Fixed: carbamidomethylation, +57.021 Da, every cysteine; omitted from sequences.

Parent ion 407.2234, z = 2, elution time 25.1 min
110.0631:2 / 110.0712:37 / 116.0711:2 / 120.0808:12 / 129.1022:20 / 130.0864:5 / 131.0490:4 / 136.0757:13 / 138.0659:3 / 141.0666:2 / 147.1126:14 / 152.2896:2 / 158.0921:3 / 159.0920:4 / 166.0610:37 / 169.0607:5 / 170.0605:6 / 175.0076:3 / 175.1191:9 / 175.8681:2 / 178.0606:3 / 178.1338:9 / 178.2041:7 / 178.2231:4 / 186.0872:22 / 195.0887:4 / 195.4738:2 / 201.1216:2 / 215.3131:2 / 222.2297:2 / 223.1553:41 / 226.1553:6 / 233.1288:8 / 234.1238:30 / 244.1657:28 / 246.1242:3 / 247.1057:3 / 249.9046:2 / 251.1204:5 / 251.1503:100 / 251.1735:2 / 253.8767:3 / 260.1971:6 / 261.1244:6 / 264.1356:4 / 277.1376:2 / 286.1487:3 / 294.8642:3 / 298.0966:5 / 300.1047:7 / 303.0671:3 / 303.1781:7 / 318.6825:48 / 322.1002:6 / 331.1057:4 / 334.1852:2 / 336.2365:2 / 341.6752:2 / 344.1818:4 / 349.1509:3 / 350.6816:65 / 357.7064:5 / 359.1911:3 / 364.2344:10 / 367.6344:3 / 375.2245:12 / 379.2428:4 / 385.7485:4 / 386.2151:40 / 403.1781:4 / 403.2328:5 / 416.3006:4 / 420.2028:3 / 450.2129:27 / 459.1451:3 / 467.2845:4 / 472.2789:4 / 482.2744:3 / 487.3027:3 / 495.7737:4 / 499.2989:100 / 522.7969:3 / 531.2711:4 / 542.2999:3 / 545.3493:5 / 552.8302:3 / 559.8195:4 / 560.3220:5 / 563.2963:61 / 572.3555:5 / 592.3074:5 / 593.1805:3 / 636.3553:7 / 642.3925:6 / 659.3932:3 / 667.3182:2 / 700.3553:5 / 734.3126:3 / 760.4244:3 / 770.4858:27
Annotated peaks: 175.1191 y1, 303.1781 y3, 450.2129 y4, 563.2963 y5, 700.3553 y6, 350.6816 y6 2+, 251.1503 b2, 364.2344 b3, 158.0921 y1-NH3, 286.1487 y3-NH3, 386.2151 y4-CH4SO, 499.2989 y5-CH4SO, 636.3553 y6-CH4SO, 318.6825 y6-CH4SO 2+, 223.1553 a2, 336.2365 a3, 375.2245 precursor-CH4SO 2+, 110.0712 Imm-H
Ranked matches:
1. LHIM(+15.99)AGR (prob. 0.95)
Formula: C34H60N12O9S
Theoretical neutral mass: 812.4327 Da
Share of listed intensity explained: 55%
Bond coverage: 5 of 6
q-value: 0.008
Precursor neutral mass: 812.432 Da

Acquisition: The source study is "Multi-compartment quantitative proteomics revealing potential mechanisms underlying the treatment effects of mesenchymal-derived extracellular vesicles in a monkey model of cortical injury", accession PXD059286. This one is from Macaca mulatta. Recorded for this sample: material: depleted plasma; health: cortical injury of primary motor cortex; time: 14 days after injury (before second infusion). enzyme=trypsin. Precursors were fragmented using HCD; instrument: Orbitrap Fusion Lumos.